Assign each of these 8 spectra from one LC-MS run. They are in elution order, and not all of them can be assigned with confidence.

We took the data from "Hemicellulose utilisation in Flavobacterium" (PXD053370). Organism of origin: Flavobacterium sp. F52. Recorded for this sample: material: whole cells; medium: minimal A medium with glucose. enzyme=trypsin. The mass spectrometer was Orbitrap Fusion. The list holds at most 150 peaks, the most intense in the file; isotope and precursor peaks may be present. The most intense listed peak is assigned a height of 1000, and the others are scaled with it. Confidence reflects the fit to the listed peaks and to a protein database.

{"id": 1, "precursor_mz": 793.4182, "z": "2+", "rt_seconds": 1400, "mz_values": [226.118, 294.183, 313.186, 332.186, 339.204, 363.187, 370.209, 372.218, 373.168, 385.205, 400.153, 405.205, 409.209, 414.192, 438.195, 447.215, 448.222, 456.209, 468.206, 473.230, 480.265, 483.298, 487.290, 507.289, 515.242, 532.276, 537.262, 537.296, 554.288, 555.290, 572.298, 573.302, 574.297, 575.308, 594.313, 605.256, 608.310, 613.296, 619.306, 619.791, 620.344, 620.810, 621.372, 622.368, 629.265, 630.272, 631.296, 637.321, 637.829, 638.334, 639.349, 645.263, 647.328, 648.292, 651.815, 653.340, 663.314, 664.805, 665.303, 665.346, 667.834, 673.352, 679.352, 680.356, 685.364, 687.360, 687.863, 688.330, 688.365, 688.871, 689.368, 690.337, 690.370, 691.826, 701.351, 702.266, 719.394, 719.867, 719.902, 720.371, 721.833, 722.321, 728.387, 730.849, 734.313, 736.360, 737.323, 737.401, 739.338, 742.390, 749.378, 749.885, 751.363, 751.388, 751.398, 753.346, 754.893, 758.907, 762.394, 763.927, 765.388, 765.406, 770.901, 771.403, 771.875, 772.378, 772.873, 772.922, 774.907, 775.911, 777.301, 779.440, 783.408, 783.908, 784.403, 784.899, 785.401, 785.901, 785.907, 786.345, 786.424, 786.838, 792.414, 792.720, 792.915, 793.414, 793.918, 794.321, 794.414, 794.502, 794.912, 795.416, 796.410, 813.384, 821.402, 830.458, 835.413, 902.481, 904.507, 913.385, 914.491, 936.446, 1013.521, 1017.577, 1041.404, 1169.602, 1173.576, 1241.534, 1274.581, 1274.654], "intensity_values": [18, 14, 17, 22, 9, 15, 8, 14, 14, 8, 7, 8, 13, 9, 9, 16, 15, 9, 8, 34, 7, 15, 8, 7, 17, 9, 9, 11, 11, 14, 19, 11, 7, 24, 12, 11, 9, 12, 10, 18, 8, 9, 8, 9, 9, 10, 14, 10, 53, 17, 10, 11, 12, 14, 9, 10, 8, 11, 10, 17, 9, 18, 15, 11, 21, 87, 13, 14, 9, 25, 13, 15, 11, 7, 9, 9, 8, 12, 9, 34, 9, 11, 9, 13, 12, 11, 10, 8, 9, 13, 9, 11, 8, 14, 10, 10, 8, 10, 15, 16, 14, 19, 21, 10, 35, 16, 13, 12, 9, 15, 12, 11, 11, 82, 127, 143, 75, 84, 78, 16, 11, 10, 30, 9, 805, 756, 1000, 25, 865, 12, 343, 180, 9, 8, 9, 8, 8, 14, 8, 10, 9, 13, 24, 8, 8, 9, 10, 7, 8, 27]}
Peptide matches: {"ETNKVTFIDKDFK via the M+1 peak": 0.90}
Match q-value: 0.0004 | Observed mass: 1584.822 Da (M+1 peak)
Annotated peaks: 294.183: y2, 409.209: y3, 456.209: b4-NH3, 473.230: b4, 537.296: y4, 554.288: b5-H2O, 555.290: b5-H2O iso1, 572.298: b5, 573.302: b5 iso1, 637.321: b11-H2O 2+, 673.352: b6, 719.394: y12-H2O 2+, 719.867: b12 2+, 719.902: y12-H2O 2+ iso1, 720.371: b12 2+ iso1, 728.387: y12 2+, 765.406: y6, 783.908: prec-H2O 2+, 784.403: prec-NH3 2+, 784.899: prec-NH3 2+ iso1, 785.401: prec-NH3 2+ iso2, 785.901: prec-NH3 2+ iso3, 785.907: prec-NH3 2+ iso3, 792.915: prec 2+, 793.414: prec 2+ iso1, 793.918: prec 2+ iso2, 794.414: prec 2+ iso3, 1013.521: y8

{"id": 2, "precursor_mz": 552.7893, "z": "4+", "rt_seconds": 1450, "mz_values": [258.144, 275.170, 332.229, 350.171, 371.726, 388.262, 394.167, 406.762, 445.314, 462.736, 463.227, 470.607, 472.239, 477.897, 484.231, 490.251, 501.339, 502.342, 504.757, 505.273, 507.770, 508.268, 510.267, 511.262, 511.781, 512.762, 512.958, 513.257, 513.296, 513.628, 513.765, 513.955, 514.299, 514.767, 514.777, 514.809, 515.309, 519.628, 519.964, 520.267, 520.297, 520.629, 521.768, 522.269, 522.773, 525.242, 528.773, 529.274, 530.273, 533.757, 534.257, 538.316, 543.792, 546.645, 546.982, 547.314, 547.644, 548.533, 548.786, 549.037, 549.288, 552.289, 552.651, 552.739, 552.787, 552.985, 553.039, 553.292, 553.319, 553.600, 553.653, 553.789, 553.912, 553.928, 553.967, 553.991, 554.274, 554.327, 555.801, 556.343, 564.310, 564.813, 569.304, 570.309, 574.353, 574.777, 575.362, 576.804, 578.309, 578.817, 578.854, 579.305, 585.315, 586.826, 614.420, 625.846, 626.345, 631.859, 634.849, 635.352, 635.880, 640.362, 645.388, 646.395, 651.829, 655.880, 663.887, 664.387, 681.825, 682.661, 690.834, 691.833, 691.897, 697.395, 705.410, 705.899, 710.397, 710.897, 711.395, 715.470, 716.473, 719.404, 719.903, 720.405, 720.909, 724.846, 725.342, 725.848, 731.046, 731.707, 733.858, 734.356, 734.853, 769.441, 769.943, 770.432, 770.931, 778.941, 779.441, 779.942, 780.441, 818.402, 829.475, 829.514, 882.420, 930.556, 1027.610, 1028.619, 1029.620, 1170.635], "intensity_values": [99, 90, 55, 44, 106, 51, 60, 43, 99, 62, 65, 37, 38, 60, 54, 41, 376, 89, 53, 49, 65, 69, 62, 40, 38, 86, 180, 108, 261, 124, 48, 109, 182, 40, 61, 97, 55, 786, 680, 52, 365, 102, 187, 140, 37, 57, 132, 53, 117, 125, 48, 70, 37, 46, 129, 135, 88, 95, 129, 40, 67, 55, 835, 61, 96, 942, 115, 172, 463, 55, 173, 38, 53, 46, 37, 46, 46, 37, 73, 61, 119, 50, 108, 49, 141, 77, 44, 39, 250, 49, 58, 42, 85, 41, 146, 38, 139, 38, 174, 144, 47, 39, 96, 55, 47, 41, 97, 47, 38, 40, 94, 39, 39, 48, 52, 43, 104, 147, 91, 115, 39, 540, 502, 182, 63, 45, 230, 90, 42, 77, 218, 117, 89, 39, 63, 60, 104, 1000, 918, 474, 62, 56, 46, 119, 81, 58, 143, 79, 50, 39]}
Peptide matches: {"QIMRDN(+0.98)GIHVVDSPAEIGKK": 0.35}
Observed mass: 2207.128 Da
Annotated peaks: 332.229: y3, 371.726: y7 2+, 445.314: y4, 525.242: b9-NH3 2+, 533.757: b9 2+, 534.257: b9 2+ iso1, 548.533: prec-NH3 4+, 548.786: prec-NH3 4+ iso1, 549.037: prec-NH3 4+ iso2, 549.288: prec-NH3 4+ iso3, 552.787: prec 4+, 553.039: prec 4+ iso1, 553.292: prec 4+ iso2, 556.343: y5-H2O, 574.353: y5, 574.777: b10-NH3 2+, 640.362: y12 2+, 645.388: y6, 646.395: y6 iso1, 681.825: b12-NH3 2+, 724.846: b13-H2O 2+, 725.342: b13-NH3 2+, 725.848: b13-NH3 2+ iso1, 733.858: b13 2+, 734.356: b13 2+ iso1, 734.853: b13 2+ iso2, 829.475: y8, 882.420: b16 2+

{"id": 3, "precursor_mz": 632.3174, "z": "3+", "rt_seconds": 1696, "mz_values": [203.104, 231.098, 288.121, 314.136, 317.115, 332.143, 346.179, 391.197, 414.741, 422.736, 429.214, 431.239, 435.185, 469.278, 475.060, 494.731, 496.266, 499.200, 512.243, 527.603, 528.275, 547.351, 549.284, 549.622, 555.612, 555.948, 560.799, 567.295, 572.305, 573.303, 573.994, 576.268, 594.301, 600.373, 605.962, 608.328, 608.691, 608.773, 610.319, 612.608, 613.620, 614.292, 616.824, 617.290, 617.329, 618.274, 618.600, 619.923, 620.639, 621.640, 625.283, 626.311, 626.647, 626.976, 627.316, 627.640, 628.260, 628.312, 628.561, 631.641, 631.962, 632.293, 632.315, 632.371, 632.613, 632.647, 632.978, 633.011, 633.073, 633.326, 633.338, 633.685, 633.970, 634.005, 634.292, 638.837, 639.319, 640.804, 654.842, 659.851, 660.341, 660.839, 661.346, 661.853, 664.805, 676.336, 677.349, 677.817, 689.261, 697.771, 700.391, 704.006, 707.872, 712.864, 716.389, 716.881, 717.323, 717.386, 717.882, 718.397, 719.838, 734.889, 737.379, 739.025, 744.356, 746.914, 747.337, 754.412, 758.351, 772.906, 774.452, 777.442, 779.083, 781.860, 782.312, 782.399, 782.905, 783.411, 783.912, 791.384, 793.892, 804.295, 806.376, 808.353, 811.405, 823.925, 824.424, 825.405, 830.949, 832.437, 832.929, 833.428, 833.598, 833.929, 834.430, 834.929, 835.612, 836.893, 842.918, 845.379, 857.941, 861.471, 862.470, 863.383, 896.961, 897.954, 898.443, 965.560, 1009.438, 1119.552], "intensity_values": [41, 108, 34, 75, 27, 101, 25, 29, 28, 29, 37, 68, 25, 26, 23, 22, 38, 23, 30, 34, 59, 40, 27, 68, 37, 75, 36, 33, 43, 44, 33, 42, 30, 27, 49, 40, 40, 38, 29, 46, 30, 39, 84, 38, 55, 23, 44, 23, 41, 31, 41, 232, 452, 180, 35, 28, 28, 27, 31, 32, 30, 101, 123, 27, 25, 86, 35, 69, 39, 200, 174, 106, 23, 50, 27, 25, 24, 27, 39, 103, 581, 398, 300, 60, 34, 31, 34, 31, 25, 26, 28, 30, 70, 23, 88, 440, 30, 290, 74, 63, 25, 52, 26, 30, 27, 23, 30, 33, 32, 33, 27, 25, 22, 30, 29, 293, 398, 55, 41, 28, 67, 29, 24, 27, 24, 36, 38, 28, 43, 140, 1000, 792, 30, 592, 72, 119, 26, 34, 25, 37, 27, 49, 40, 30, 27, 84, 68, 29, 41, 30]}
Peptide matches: {"TETMISLEESIN(+0.98)DKKR": 0.95}
Mass error: -2.6 ppm | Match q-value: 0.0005 | Observed mass: 1893.930 Da
Annotated peaks: 203.104: a2, 231.098: b2, 314.136: b3-H2O, 332.143: b3, 346.179: internal-TMI, 422.736: y7-NH3 2+, 431.239: y7 2+, 576.268: b5, 616.824: y10 2+, 617.329: y10 2+ iso1, 626.311: prec-H2O 3+, 626.647: prec-NH3 3+, 626.976: prec-NH3 3+ iso1, 627.316: prec-NH3 3+ iso2, 632.315: prec 3+, 632.647: prec 3+ iso1, 632.978: prec 3+ iso2, 660.341: y11 2+, 660.839: y11 2+ iso1, 661.346: y11 2+ iso2, 661.853: y11 2+ iso3, 707.872: y12-H2O 2+, 716.881: y12 2+, 717.386: y12 2+ iso1, 717.882: y12 2+ iso2, 774.452: y6, 782.399: y13 2+, 782.905: y13 2+ iso1, 783.411: y13 2+ iso2, 783.912: y13 2+ iso3, 823.925: y14-H2O 2+, 824.424: y14-H2O 2+ iso1, 832.929: y14 2+, 833.428: y14 2+ iso1, 833.929: y14 2+ iso2, 834.430: y14 2+ iso3, 861.471: y7, 862.470: y7 iso1, 1119.552: y9

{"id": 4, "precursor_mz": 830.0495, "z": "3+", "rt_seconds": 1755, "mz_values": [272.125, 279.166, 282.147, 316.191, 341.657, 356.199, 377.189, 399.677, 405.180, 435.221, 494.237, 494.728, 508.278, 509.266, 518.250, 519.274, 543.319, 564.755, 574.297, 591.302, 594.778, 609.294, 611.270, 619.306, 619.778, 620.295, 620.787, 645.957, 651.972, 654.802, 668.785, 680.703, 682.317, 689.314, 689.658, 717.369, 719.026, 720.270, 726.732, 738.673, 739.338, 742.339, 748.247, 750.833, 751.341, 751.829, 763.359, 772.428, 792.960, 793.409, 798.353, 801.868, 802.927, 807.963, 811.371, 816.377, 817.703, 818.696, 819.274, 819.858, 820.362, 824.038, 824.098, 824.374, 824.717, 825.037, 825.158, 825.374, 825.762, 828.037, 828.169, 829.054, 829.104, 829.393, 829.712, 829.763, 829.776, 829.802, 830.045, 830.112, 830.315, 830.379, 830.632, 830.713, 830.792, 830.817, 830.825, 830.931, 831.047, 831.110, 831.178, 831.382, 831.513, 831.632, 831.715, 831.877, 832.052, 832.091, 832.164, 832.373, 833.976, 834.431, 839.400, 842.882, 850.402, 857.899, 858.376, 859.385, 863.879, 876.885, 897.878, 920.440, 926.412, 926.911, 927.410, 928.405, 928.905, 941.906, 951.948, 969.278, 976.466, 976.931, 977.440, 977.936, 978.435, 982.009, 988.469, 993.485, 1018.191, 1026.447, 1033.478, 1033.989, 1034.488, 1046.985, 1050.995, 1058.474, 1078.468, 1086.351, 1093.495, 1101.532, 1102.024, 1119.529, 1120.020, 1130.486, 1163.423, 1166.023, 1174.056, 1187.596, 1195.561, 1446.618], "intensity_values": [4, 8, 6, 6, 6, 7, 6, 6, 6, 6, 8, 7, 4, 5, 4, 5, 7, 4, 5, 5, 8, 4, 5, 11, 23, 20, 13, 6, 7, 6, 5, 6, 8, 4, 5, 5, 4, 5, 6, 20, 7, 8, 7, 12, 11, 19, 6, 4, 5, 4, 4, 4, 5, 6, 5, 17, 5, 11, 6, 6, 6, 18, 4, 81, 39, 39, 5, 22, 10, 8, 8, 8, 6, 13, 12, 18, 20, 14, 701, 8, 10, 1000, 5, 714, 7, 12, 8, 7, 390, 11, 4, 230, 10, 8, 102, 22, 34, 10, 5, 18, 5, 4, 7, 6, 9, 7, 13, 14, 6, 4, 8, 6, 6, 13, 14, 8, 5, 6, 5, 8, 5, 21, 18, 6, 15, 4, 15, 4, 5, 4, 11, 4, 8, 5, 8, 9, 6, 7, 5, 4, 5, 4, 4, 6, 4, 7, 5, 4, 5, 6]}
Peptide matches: {"TSSFLTHDVFN(+0.98)NHHSESQLMR": 0.30, "TSSFLTHDVFNN(+0.98)HHSESQLMR": 0.10}
Observed mass: 2487.127 Da
Annotated peaks (best match): 405.180: b4-H2O, 435.221: internal-SSFL, 494.237: y8 2+, 518.250: b5-H2O, 611.270: y10-NH3 2+, 619.306: b6-H2O, 619.778: y10 2+, 668.785: y11-NH3 2+, 742.339: b13-H2O 2+, 750.833: y12 2+, 751.341: y12 2+ iso1, 819.858: b14 2+, 820.362: b14 2+ iso1, 824.038: prec-H2O 3+, 824.374: prec-NH3 3+, 830.045: prec 3+, 830.379: prec 3+ iso1, 830.713: prec 3+ iso2, 850.402: y7, 926.412: y15 2+, 976.931: y16 2+, 977.440: y16 2+ iso1, 977.936: y16 2+ iso2, 988.469: b9, 1026.447: b18-H2O 2+, 1033.478: y17 2+

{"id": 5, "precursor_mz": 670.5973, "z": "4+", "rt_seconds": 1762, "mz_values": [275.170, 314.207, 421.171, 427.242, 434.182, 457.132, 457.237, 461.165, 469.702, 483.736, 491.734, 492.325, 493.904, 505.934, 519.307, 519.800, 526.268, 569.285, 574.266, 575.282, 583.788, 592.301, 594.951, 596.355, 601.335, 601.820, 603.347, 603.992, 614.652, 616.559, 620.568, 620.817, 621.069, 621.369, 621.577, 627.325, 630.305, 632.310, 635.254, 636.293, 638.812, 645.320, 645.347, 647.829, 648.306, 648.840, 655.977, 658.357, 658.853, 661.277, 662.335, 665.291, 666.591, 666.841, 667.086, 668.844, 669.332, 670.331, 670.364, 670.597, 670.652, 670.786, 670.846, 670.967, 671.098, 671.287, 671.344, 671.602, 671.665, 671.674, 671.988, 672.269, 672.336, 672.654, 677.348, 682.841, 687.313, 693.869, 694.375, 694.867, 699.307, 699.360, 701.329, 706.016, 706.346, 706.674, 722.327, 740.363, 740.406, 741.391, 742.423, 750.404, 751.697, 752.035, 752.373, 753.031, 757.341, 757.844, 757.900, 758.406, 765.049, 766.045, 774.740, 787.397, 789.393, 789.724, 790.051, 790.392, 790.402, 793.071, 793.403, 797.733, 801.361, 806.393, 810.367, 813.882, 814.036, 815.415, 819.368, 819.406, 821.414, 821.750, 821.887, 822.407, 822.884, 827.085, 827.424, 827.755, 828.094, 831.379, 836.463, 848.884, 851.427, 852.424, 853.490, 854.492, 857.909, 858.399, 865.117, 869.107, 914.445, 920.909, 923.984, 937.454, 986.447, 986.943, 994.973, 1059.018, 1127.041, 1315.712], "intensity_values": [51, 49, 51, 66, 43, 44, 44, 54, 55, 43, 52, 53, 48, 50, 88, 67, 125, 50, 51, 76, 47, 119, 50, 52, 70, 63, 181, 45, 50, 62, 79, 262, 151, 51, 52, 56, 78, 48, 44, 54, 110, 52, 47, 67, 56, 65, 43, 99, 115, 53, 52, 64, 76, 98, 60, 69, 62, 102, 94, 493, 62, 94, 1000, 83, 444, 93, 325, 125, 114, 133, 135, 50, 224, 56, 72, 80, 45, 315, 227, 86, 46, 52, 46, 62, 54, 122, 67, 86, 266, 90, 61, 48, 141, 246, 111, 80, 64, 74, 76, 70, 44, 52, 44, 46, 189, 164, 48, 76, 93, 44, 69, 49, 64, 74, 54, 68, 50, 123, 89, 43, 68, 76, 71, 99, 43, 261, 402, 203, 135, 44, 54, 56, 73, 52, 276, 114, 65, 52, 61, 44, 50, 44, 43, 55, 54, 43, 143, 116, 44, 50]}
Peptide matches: {"SILLHKEDNN(+0.98)QADYAIIHNTLQK": 0.75, "SILLHKEDN(+0.98)NQADYAIIHNTLQK": 0.20}
Observed mass: 2678.360 Da
Annotated peaks (best match): 275.170: y2, 314.207: b3, 421.171: internal-ADYA, 427.242: y7 2+, 457.237: internal-NTLQ, 492.325: internal-LLHK, 493.904: b13 3+, 519.307: y9 2+, 592.301: y20 4+, 603.347: y5, 620.568: y21 4+, 638.812: b11-NH3 2+, 648.840: y22 4+, 658.357: y11 2+, 658.853: y11 2+ iso1, 670.597: prec 4+, 670.846: prec 4+ iso1, 671.098: prec 4+ iso2, 671.344: prec 4+ iso3, 682.841: b12 2+, 693.869: y12 2+, 694.375: y12 2+ iso1, 706.016: y18 3+, 706.346: y18 3+ iso1, 706.674: y18 3+ iso2, 740.363: b13 2+, 740.406: y6, 751.697: y19 3+, 752.035: y19 3+ iso1, 752.373: y19 3+ iso2, 757.900: y13 2+, 758.406: y13 2+ iso1, 789.393: y20 3+, 789.724: y20 3+ iso1, 806.393: y14-H2O 2+, 815.415: y14 2+, 821.887: b14 2+, 827.085: y21 3+, 827.424: y21 3+ iso1, 827.755: y21 3+ iso2, 828.094: y21 3+ iso3, 836.463: y7-NH3, 848.884: b15-NH3 2+, 853.490: y7, 854.492: y7 iso1, 1127.041: y19 2+, 1315.712: y11

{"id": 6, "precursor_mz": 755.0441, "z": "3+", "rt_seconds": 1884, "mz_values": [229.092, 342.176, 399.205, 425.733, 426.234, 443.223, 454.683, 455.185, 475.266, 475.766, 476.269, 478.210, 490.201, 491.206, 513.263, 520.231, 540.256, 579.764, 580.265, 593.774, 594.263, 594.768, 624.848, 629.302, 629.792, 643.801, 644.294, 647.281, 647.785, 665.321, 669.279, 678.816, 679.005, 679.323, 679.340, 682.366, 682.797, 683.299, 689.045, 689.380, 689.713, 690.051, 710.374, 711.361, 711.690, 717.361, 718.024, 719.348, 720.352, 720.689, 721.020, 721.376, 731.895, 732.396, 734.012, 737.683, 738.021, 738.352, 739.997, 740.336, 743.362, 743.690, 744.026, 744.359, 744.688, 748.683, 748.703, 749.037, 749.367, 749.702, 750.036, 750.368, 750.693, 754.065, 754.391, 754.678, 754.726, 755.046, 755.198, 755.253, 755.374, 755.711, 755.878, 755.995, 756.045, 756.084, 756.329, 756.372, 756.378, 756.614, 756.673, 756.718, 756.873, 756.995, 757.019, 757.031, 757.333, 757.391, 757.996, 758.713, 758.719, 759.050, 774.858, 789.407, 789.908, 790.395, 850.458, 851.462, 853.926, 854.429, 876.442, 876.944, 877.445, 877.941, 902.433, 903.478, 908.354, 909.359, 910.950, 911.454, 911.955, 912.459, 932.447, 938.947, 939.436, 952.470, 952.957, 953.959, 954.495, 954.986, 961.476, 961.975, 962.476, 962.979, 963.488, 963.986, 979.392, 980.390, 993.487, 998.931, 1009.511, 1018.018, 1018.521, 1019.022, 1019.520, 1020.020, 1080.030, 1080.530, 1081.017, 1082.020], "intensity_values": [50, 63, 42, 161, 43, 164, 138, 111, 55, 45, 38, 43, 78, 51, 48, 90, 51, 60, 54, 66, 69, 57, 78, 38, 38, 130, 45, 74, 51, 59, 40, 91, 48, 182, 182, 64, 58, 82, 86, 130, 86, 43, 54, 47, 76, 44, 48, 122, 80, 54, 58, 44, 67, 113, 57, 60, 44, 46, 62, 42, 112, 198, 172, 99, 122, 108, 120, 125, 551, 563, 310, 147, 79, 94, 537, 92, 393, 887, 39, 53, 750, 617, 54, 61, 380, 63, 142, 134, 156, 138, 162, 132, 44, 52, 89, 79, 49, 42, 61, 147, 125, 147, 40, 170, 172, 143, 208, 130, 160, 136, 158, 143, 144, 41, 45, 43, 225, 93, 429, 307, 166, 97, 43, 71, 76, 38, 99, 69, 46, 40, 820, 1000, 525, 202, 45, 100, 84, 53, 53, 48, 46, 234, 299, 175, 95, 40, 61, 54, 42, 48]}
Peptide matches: {"NNLTNQ(+0.98)DVDWLVPHQANKR": 0.90, "NNLTN(+0.98)QDVDWLVPHQANKR": 0.10}
Mass error: -1.6 ppm | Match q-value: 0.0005 | Observed mass: 2262.110 Da
Annotated peaks (best match): 229.092: b2, 342.176: b3, 425.733: y7 2+, 426.234: y7 2+ iso1, 443.223: b4, 475.266: y8 2+, 475.766: y8 2+ iso1, 476.269: y8 2+ iso2, 624.848: y10 2+, 669.279: b6-NH3, 682.366: y11 2+, 731.895: y12 2+, 732.396: y12 2+ iso1, 749.367: prec-NH3 3+, 749.702: prec-NH3 3+ iso1, 750.036: prec-NH3 3+ iso2, 750.368: prec-NH3 3+ iso3, 789.407: y13 2+, 789.908: y13 2+ iso1, 850.458: y7, 851.462: y7 iso1, 853.926: y14 2+, 854.429: y14 2+ iso1, 902.433: y15-NH3 2+, 910.950: y15 2+, 911.454: y15 2+ iso1, 911.955: y15 2+ iso2, 912.459: y15 2+ iso3, 952.470: y16-H2O 2+, 952.957: y16-NH3 2+, 961.476: y16 2+, 961.975: y16 2+ iso1, 962.476: y16 2+ iso2, 962.979: y16 2+ iso3, 1009.511: y17-NH3 2+, 1018.018: y17 2+, 1018.521: y17 2+ iso1, 1019.022: y17 2+ iso2, 1019.520: y17 2+ iso3

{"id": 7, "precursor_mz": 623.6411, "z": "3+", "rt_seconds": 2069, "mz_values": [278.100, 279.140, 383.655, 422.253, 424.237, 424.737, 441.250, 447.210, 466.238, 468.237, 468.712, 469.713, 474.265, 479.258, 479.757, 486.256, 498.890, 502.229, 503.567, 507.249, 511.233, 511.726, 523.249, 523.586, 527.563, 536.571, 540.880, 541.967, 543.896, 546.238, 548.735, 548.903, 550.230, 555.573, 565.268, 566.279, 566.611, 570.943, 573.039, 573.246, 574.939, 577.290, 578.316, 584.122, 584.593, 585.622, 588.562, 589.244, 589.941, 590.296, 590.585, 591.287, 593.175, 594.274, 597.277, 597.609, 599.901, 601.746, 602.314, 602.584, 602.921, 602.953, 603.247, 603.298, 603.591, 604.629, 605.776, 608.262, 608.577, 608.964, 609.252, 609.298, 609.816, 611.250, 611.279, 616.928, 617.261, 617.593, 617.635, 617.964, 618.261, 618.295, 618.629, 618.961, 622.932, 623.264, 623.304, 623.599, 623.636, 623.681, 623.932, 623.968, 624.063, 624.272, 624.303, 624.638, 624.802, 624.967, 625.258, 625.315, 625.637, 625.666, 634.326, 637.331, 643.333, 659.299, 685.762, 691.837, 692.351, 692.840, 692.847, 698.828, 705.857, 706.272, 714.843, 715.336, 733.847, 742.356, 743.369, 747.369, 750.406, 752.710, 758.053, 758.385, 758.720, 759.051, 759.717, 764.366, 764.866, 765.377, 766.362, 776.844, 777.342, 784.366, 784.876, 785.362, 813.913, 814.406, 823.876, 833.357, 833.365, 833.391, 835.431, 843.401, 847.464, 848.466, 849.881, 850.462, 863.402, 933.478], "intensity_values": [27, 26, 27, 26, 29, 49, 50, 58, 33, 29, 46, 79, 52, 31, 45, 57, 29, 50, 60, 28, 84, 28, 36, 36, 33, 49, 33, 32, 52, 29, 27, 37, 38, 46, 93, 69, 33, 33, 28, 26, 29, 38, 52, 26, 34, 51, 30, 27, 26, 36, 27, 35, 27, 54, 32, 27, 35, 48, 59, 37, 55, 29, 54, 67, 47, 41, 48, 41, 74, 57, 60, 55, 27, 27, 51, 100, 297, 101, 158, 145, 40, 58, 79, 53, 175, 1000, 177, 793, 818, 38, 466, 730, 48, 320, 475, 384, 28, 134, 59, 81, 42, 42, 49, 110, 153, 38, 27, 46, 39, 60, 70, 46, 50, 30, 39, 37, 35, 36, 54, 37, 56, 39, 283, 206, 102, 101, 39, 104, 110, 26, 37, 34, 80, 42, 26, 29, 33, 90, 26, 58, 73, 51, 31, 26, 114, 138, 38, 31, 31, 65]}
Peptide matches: {"EKLDPYM(+15.99)QPLYDALR via the M+1 peak": 0.40, "EKLDPYM(+15.99)Q(+0.98)PLYDALR": 0.05}
Observed mass: 1867.901 Da (M+1 peak)
Annotated peaks (best match): 424.237: y7 2+, 424.737: y7 2+ iso1, 447.210: b7 2+, 468.237: b4-H2O, 474.265: y4, 479.258: y8-H2O 2+, 479.757: y8-NH3 2+, 486.256: b4, 502.229: b8-H2O 2+, 511.233: b8 2+, 566.279: b5-NH3, 617.635: prec-NH3 3+, 617.964: prec-NH3 3+ iso1, 618.295: prec-NH3 3+ iso2, 618.629: prec-NH3 3+ iso3, 637.331: y5, 691.837: y11 2+, 750.406: y6, 847.464: y7, 848.466: y7 iso1

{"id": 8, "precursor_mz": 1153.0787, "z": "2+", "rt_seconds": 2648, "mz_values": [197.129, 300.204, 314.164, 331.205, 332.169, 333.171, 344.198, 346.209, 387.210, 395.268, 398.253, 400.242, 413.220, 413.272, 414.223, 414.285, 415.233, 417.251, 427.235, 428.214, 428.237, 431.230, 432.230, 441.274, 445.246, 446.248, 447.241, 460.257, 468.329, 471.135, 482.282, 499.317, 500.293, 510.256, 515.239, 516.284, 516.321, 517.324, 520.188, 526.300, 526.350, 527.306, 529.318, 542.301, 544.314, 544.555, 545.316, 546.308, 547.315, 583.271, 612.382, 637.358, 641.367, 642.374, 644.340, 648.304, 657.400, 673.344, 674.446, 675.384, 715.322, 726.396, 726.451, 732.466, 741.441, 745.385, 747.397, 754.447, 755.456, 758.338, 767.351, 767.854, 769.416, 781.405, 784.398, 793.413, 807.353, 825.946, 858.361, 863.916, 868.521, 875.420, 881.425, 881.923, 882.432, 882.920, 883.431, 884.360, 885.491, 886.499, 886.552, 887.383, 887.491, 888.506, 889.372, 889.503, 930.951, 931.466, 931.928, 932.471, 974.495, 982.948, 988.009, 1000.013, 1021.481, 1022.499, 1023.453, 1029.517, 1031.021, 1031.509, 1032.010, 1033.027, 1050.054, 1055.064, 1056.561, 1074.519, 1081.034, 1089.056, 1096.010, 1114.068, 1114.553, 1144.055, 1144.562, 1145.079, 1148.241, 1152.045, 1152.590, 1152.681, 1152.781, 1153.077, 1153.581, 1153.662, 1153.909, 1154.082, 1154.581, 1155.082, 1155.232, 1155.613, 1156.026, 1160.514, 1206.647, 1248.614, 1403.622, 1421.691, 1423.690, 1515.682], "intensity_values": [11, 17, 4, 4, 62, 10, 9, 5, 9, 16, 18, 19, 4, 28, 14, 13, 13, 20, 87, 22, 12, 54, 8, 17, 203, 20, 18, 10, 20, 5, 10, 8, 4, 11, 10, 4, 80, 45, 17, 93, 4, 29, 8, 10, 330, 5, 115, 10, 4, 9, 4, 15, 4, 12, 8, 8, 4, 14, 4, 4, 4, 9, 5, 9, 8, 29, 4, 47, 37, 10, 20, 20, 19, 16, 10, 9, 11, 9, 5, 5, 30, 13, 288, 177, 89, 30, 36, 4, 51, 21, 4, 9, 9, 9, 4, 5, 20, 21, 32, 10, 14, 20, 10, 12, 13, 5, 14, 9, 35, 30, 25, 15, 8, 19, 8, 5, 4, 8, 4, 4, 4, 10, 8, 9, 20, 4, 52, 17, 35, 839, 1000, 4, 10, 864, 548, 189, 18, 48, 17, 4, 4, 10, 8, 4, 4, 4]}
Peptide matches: unidentified
Observed mass: 2304.143 Da